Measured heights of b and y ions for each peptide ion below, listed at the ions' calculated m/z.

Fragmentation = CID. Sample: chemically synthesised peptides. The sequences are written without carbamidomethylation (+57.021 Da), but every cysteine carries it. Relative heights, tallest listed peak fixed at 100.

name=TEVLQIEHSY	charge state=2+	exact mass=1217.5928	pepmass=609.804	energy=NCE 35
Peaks
182.081   2 <y1>
231.098   75 <b2>
269.113   10 <y2>
330.166   66 <b3>
388.682   10 <y6++>
406.172   50 <y3>
443.250   28 <b4>
445.224   1 <y7++>
475.751   4 <b8++>
494.759   14 <y8++>
519.267   14 <b9++>
535.215   55 <y4>
559.280   2 <y9++>
571.309   30 <b5>
648.299   87 <y5>
684.393   29 <b6>
776.357   77 <y6>
813.435   31 <b7>
889.441   100 <y7>
950.494   15 <b8>
988.510   99 <y8>
1037.526   10 <b9>
1117.552   1 <y9>

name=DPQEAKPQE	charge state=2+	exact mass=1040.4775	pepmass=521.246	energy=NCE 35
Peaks
148.060   2 <y1>
213.087   8 <b2>
276.119   2 <y2>
335.164   1 <b6++>
341.146   13 <b3>
351.177   1 <y6++>
373.172   91 <y3>
415.206   85 <y7++>
447.719   16 <b8++>
463.733   94 <y8++>
470.188   81 <b4>
501.267   62 <y4>
541.225   66 <b5>
572.304   100 <y5>
669.320   34 <b6>
701.346   81 <y6>
766.373   2 <b7>
829.405   20 <y7>
894.432   33 <b8>

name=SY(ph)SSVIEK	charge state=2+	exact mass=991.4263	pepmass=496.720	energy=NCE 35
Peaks
147.113   2 <y1>
276.155   11 <y2>
331.069   51 <b2>
331.690   4 <y6++>
389.239   20 <y3>
418.101   10 <b3>
488.308   11 <y4>
575.340   14 <y5>
604.201   4 <b5>
662.372   100 <y6>
717.286   3 <b6>
846.328   4 <b7>
905.402   5 <y7>

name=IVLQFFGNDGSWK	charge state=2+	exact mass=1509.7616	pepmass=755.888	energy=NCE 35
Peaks
213.160   2 <b2>
326.244   7 <b3>
333.192   7 <y2>
420.224   5 <y3>
454.302   10 <b4>
455.706   3 <y8++>
477.246   14 <y4>
592.273   11 <y5>
593.270   14 <y10++>
601.371   26 <b5>
649.812   92 <y11++>
699.346   6 <y12++>
706.315   14 <y6>
748.439   8 <b6>
763.337   45 <y7>
805.461   6 <b7>
910.405   87 <y8>
919.504   4 <b8>
1034.531   7 <b9>
1057.474   100 <y9>
1091.552   4 <b10>
1178.584   5 <b11>
1185.532   32 <y10>
1298.616   27 <y11>
1364.663   6 <b12>

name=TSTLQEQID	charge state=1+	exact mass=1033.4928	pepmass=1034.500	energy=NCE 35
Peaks
403.219   1 <b4>
504.230   3 <y4>
531.277   6 <b5>
632.289   8 <y5>
660.320   14 <b6>
745.373   4 <y6>
788.378   28 <b7>
846.420   6 <y7>
901.463   100 <b8>